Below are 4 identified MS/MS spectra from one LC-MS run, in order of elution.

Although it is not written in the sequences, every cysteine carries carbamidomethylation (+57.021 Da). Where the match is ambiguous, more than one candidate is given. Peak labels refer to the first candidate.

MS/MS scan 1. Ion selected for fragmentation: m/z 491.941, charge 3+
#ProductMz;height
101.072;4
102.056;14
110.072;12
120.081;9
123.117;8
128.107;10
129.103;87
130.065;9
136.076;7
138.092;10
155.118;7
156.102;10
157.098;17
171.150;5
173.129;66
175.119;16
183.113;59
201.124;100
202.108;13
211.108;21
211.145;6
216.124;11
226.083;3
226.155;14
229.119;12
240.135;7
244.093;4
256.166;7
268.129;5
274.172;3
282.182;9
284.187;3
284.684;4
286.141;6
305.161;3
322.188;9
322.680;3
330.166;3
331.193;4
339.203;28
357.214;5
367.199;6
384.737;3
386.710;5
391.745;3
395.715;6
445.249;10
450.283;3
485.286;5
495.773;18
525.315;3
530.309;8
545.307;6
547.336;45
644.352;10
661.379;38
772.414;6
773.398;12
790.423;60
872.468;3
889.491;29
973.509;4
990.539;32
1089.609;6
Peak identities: y1 175.119, y2 322.188, y3 450.283, y4 547.336, y4++ 274.172, y5 661.379, y5++ 331.193, y6 790.423, y6++ 395.715, y7 889.491, y7++ 445.249, y8 990.539, y8++ 495.773, y9 1089.609, y9++ 545.307, b2 229.119, b3 286.141, y2-NH3 305.161, y4-NH3 530.309, y5-NH3 644.352, y5-NH3++ 322.680, y6-H2O 772.414, y6-NH3 773.398, y6-H2O++ 386.710, y7-NH3 872.468, y8-NH3 973.509, b2-H2O 211.108, b3-H2O 268.129, b4-H2O 367.199, a1 102.056, a2 201.124, VG-CO internal 129.103, VG internal 157.098, EN-H2O internal 226.083, PK internal 226.155, EN internal 244.093, VGV internal 256.166, TVE internal 330.166, GVVT internal 357.214, Imm-F 120.081
Top candidate: EVGVVTVENPKFR
Confidence: confident
Chemical formula: C66H108N18O20
From protein: Proteasome subunit alpha type-6 (PSMA6, P60900)
Protein's organism: Homo sapiens
Order taken from the database: E1-V2

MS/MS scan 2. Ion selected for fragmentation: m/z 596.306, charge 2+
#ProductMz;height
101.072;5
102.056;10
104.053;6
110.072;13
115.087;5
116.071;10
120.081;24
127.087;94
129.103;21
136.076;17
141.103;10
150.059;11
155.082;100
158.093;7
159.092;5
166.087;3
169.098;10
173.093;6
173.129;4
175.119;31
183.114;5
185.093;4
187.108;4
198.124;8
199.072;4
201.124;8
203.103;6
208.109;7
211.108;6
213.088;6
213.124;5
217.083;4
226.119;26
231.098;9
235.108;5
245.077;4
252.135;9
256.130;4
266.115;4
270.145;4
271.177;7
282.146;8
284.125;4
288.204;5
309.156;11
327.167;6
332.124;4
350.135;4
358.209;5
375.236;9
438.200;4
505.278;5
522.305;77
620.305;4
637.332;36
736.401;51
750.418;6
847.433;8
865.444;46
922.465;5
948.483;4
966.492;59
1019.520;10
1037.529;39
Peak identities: y1 175.119, y2 288.204, y3 375.236, y4 522.305, y5 637.332, y6 736.401, y7 865.444, y8 966.492, y9 1037.529, b2 155.082, b3 226.119, b4 327.167, y1-NH3 158.093, y2-NH3 271.177, y3-NH3 358.209, y4-NH3 505.278, y5-NH3 620.305, y7-H2O 847.433, y8-H2O 948.483, y9-H2O 1019.520, b3-H2O 208.109, b4-H2O 309.156, b5-H2O 438.200, a2 127.087, a3 198.124, PA-CO internal 141.103, PA internal 169.098, AT internal 173.093, SL-CO internal 173.129, SL-H2O internal 183.114, SL internal 201.124, TE-CO internal 203.103, TE-H2O internal 213.088, TE internal 231.098, FS internal 235.108, PAT-H2O internal 252.135, PAT internal 270.145, DFS-H2O internal 332.124, DFS internal 350.135, Imm-E 102.056, Imm-F 120.081
Top candidate: GPATEVDFSLR
Confidence: confident
Chemical formula: C52H82N14O18
From protein: Carboxypeptidase D (CPD, O75976)
Protein's organism: Homo sapiens
Order taken from the database: G1-P2

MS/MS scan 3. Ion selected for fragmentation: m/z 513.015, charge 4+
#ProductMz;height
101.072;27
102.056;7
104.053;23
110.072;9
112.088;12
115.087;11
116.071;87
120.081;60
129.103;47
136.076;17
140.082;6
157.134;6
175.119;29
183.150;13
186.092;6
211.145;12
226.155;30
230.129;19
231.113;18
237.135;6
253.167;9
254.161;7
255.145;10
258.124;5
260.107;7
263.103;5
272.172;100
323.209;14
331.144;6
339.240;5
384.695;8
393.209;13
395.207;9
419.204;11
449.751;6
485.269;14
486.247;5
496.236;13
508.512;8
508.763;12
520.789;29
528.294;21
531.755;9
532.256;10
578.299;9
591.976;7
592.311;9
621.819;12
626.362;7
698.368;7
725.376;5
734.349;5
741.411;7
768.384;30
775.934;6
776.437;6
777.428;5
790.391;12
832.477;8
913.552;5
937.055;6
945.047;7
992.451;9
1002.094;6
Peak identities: y1 175.119, y2 272.172, y4 532.256, y6++ 393.209, y7++ 449.751, y8++ 485.269, y9++ 520.789, y10++ 578.299, y11++ 621.819, y15+++ 591.976, y2-H2O 254.161, y2-NH3 255.145, y6-NH3 768.384, y6-NH3++ 384.695, b2-H2O 258.124, b4-NH3 528.294, b6-NH3 790.391, b6-H2O++ 395.207, b8-NH3 992.451, b8-H2O++ 496.236, b9-H2O++ 531.755, a1 101.072, p-H2O++++ 508.512, p-NH3++++ 508.763, IP-CO internal 183.150, IP internal 211.145, FD internal 263.103, RFD internal 419.204, Imm-E 102.056, Imm-M 104.053, Imm-R-NH3 112.088, Imm-F 120.081, y15+++ isotope 592.311
Top candidate: QFLRFDSDAAIPRMEPR
Confidence: confident
Chemical formula: C90H141N27O26S
From protein: HLA class I histocompatibility antigen, alpha chain F (HLA-F, P30511)
Protein's organism: Homo sapiens
Order taken from the database: Q1-F2, L3-D6, P12-R13, M14-E15

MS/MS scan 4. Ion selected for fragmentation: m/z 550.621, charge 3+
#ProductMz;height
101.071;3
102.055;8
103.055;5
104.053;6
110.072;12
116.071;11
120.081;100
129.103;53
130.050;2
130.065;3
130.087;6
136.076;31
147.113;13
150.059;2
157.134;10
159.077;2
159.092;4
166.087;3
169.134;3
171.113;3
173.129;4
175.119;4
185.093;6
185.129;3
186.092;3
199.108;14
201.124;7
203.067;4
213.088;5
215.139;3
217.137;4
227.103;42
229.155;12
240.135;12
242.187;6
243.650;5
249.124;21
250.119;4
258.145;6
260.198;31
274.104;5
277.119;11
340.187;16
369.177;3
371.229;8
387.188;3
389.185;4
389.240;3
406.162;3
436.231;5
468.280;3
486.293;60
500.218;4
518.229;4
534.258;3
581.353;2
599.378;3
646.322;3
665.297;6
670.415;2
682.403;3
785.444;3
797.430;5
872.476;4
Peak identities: y1 147.113, y2 260.198, y3 389.240, y4 486.293, y4++ 243.650, y5 599.378, y6 670.415, y7 785.444, y8 872.476, b2 277.119, b3 406.162, b4 534.258, b5 665.297, y1-H2O 129.103, y1-NH3 130.087, y2-H2O 242.187, y3-H2O 371.229, y4-H2O 468.280, a2 249.124, AI-CO internal 157.134, IS-CO internal 173.129, AI internal 185.129, PE-CO internal 199.108, IS internal 201.124, SD internal 203.067, PE internal 227.103, EK-H2O internal 240.135, EK internal 258.145, SDA internal 274.104, IPE internal 340.187, EEK-H2O internal 369.177, EEK internal 387.188, EKM internal 389.185, EEKM internal 518.229, Imm-E 102.055, Imm-M 104.053, Imm-F 120.081
Top candidate: FEEKMISDAIPELK
Confidence: confident
Chemical formula: C74H120N16O24S
From protein: Malate dehydrogenase, mitochondrial (MDH2, P40926)
Protein's organism: Homo sapiens
Order taken from the database: F1-E2

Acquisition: Derived from Homo sapiens. Fragmentation method: HCD.